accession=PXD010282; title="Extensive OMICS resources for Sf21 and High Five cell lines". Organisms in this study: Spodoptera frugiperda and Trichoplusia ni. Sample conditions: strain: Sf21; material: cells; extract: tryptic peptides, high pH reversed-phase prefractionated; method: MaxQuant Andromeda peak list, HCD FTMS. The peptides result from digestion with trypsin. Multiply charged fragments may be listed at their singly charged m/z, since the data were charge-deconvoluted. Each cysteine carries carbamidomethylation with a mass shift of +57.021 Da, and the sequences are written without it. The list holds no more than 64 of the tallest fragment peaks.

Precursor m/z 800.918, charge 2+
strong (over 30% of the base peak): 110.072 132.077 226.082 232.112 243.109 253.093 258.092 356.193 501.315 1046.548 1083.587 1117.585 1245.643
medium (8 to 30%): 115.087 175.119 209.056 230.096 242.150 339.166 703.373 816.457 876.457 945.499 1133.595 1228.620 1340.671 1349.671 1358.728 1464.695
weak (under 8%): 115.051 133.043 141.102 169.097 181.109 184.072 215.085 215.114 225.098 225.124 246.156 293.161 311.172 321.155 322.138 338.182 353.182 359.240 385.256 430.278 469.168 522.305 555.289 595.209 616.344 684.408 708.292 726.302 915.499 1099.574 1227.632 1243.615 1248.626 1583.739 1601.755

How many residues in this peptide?
Residues: 15.

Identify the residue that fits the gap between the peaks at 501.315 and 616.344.
The gap amounts to 115.029; the matching residue is aspartate (D) at residue mass 115.027.

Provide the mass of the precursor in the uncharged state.
Neutral mass = 2 × (m/z − 1.00728) = 1599.821 Da.

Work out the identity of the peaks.
175.119 [y1 +R]; 246.156 [y2 +A]; 359.240 [y3 +L]; 430.278 [y4 +A]; 501.315 [y5 +A]; 616.344 [y6 +D]; 703.373 [y7 +S]; 816.457 [y8 +L]; 945.499 [y9 +E]; 1046.548 [y10 +T]; 1117.585 [y11 +A]; 1245.643 [y12 +Q]; 1358.728 [y13 +L]; 243.109 [b2 +NQ]; 356.193 [b3 +L]; 555.289 [b5 +QA]; 1099.574 [y11-H2O]; 1227.632 [y12-H2O]; 1228.620 [y12-NH3]; 225.098 [b2-H2O]; 226.082 [b2-NH3]; 338.182 [b3-H2O]; 339.166 [b3-NH3]; 215.114 [a2]; 242.150 [QL internal]

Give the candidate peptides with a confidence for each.
  NQLQATELSDAALAR (99%)